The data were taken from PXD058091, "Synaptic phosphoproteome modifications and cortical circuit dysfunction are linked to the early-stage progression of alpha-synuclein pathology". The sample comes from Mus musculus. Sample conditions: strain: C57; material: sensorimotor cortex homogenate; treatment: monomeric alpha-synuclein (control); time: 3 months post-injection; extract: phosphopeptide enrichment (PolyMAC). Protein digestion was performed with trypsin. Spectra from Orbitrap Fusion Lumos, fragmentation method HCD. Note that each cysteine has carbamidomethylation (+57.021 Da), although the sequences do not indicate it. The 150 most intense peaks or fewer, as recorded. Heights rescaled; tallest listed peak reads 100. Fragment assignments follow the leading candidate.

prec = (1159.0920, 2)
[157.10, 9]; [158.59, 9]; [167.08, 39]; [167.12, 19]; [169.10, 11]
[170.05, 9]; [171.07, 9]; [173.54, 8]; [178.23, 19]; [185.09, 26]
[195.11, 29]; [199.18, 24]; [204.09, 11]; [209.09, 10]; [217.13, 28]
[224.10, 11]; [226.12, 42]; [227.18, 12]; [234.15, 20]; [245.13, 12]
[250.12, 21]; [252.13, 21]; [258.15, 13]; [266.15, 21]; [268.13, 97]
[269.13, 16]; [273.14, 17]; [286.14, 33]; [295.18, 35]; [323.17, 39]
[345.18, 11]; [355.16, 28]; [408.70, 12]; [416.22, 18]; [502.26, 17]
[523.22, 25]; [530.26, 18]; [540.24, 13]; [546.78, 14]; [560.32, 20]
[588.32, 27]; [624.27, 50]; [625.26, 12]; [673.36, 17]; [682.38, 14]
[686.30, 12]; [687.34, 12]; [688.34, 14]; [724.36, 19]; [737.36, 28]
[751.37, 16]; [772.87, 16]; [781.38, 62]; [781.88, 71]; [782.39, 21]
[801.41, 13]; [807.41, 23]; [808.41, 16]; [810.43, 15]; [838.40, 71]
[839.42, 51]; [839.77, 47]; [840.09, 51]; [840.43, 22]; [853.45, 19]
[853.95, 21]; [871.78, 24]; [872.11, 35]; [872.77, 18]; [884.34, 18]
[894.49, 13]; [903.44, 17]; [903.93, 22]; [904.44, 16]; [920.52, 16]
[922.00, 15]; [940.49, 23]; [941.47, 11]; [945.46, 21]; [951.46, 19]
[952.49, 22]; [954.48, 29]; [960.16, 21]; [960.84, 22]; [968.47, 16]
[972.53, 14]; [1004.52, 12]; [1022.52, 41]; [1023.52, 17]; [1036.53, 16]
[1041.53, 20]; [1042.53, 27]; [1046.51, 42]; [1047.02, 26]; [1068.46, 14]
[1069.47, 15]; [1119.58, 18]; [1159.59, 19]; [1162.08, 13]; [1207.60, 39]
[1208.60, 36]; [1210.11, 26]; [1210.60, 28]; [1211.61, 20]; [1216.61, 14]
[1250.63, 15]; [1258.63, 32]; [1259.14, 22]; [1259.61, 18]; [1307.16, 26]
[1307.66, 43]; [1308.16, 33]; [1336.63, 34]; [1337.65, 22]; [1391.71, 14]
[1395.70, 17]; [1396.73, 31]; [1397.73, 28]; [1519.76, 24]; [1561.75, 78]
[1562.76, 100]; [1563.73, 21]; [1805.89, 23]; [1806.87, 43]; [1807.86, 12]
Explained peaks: y2 = 234.15, y4 = 523.22, y5 = 624.27, y6 = 737.36, y7 = 838.40, y9 = 1022.52, y11 = 1207.60, y12 = 1336.63, y14 = 1561.75, y14(2+) = 781.38, y16 = 1805.89, y16(2+) = 903.44, b2 = 227.18, y3-18 = 345.18, y9-18 = 1004.52, y14-17(2+) = 772.87, y17-17(2+) = 945.46, a2 = 199.18, internal-PST-18 = 268.13, internal-PST = 286.14, internal-PQE = 355.16, internal-PSTPF = 530.26, internal-PQEGQ = 540.24, internal-PST-18 isotope = 269.13, y14(2+) isotope = 781.88, y14(2+) 2nd isotope = 782.39, y9 isotope = 1023.52, y11 isotope = 1208.60, y14 isotope = 1562.76
Putative peptide: IIPSTPFPQEGQALTLTCESK - 99%
Error: +1.0 ppm
Share of listed intensity explained: 34%
Bonds covered: 11 of 20
Protein match: Cell adhesion molecule 2 (Cadm2, Q8BLQ9)
Residues: 231-251
Species: Mus musculus
Precursor neutral mass: 2316.169 Da